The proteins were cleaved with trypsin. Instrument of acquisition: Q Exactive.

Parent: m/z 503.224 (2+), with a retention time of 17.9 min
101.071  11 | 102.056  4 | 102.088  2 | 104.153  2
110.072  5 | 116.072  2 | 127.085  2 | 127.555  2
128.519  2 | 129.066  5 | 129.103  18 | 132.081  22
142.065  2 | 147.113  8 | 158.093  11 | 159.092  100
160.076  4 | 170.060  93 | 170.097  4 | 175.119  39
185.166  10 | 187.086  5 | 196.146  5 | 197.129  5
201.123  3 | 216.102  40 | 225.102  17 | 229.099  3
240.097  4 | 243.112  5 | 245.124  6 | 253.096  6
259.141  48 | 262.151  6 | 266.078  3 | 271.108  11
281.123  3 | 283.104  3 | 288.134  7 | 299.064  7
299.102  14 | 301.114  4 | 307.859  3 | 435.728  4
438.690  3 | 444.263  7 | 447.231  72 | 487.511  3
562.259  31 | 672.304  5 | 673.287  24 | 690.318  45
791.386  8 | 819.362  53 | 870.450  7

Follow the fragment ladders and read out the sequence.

The neutral mass is 1004.433 Da for the 2+ precursor at m/z 503.224.

y ladder, starting at 19.018 for water plus a proton, read from the C-terminus:
y1 175.119: +156.101 = R
y2 262.151: +87.032 = S
y4 447.231: +185.080 = a gap that could be A + N, or G + Q
y5 562.259: +115.028 = D
y6 690.318: +128.059 = Q
y7 819.362: +129.044 = E
From: last y ion; to: whole peptide (MH+); difference: 186.08 = W

These steps get as far as WEQD<gap 185.080>SR, leaving the gaps open.

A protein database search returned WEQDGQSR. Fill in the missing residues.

185.080 Da is GQ, whose residues add up to 185.080.
Its calculated mass is 1004.431 Da, and the precursor gives 1004.433.

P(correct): 99%
Annotation: 159.09 imm(W), 447.23 y4, 819.36 y7, 690.32 y6, 175.12 y1, 562.26 y5, 673.29 y6-17, 158.09 y1-17, 101.07 imm(Q), 288.13 a2, 262.15 y2, 245.12 y2-17, 672.30 y6-18, 301.11 QDG internal, 102.06 imm(E)